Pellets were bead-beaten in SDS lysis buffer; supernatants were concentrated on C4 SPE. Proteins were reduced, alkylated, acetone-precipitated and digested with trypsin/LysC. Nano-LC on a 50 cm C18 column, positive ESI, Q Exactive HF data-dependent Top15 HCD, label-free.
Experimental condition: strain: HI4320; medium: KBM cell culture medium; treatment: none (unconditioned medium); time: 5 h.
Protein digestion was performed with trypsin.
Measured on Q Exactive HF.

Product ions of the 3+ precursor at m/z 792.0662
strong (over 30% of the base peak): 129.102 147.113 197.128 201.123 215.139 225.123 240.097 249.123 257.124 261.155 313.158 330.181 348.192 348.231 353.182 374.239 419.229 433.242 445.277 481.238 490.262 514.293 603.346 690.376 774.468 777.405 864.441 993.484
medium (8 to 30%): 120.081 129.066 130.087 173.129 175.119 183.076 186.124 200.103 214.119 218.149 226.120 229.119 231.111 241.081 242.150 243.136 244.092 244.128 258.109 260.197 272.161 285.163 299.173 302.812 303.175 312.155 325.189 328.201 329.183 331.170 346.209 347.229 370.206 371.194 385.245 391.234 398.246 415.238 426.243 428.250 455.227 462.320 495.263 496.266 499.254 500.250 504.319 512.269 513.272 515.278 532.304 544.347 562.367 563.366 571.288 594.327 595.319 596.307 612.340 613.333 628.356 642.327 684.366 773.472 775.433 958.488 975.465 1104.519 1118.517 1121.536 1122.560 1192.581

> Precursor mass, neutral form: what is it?
2373.177 Da, i.e. (m/z − 1.00728) × 3.

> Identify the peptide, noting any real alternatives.
1. ELQQLKDQQAAQESSSLGSQAK 0.99

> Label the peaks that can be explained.
| m/z | ion |
|---|---|
| 129.10 | y1-H2O |
| 130.09 | y1-NH3 |
| 147.11 | y1 |
| 201.12 | y2-NH3 |
| 215.14 | a2 |
| 218.15 | y2 |
| 225.12 | b2-H2O |
| 243.14 | b2 |
| 328.20 | y3-H2O |
| 329.18 | y3-NH3 |
| 346.21 | y3 |
| 353.18 | b3-H2O |
| 370.21 | int LQQ |
| 371.19 | b3 |
| 415.24 | y4-H2O |
| 419.23 | b7-H2O++ |
| 433.24 | y4 |
| 481.24 | b4-H2O |
| 490.26 | y5 |
| 499.25 | b4 |
| 500.25 | int KDQQ |
| 594.33 | b5-H2O |
| 595.32 | b5-NH3 |
| 603.35 | y6 |
| 612.34 | b5 |
| 690.38 | y7 |
| 777.41 | y8 |
| 864.44 | y9 |
| 975.47 | y10-H2O |
| 993.48 | y10 |
| 1104.52 | y11-NH3 |
| 1121.54 | y11 |
| 1192.58 | y12 |